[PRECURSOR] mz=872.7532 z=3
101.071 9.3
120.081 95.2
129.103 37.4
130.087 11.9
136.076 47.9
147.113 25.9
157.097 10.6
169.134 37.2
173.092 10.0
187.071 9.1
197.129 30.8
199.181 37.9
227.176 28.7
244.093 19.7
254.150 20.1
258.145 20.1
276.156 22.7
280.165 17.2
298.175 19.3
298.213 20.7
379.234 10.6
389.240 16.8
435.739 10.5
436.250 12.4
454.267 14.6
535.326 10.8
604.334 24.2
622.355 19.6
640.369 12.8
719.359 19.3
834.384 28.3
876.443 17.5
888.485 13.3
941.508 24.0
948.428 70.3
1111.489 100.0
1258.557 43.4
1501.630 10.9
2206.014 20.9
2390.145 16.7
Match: GVPVTVGSVFTADQFYNDDSQIEK (secure, 98%)
Calculated monoisotopic mass: 2615.2391 Da
Cleavages seen: 12 of 23
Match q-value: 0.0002
Observed mass: 2615.238 Da
Interpreted peaks:
147.113  y1
276.156  y2
389.240  y3
604.334  y5
719.359  y6
834.384  y7
948.428  y8
1111.489  y9
1258.557  y10
157.097  b2
254.150  b3
454.267  b5
130.087  y1-NH3
258.145  y2-H2O
535.326  b6-H2O
129.103  a2
169.134  internal VP-CO
173.092  internal TA
187.071  internal AD
197.129  internal VP
244.093  internal DQ
280.165  internal PVT-H2O
298.175  internal PVT
101.071  imm Q
120.081  imm F
136.076  imm Y

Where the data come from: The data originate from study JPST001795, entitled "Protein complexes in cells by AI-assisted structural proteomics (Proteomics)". The sample was taken from Bacillus subtilis subsp. subtilis str. 168. The sample: strain: 168. Proteolysis was carried out with trypsin. Run on Q Exactive.